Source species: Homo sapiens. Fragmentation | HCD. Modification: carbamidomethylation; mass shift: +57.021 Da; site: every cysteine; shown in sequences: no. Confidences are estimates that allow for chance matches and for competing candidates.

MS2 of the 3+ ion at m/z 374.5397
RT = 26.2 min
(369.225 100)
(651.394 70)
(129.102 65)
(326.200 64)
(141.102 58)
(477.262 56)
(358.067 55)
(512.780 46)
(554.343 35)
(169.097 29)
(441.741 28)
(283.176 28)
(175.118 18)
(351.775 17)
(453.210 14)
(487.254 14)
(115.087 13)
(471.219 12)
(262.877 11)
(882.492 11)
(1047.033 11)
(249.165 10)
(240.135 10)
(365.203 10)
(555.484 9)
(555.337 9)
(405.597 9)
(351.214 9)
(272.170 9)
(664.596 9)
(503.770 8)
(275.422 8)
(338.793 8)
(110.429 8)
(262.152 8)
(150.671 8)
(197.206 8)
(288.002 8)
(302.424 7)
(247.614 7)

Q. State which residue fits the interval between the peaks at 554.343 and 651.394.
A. The spacing of 97.051 matches proline (P), whose residue mass is 97.053.

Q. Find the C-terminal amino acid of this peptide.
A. R = arginine.

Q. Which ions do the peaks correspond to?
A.
141.102 → a2
169.097 → b2
175.118 → y1
240.135 → b3
249.165 → y4^2+
272.170 → y2
283.176 → internal PGK
326.200 → y6^2+
351.214 → y3-18
369.225 → y3
441.741 → y9^2+
453.210 → b6-18
471.219 → b6
477.262 → y10^2+
503.770 → y11-18^2+
512.780 → y11^2+
554.343 → y5
651.394 → y6
882.492 → y9

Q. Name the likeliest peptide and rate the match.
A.
#1 PAAGSSPGKPPR, 0.99

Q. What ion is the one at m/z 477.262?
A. m/z 477.262 is y10^2+: the last 10 residues (AGSSPGKPPR), charge 2+.

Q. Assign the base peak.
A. The peak at m/z 369.225 is y3: the last 3 residues (PPR), charge 1+.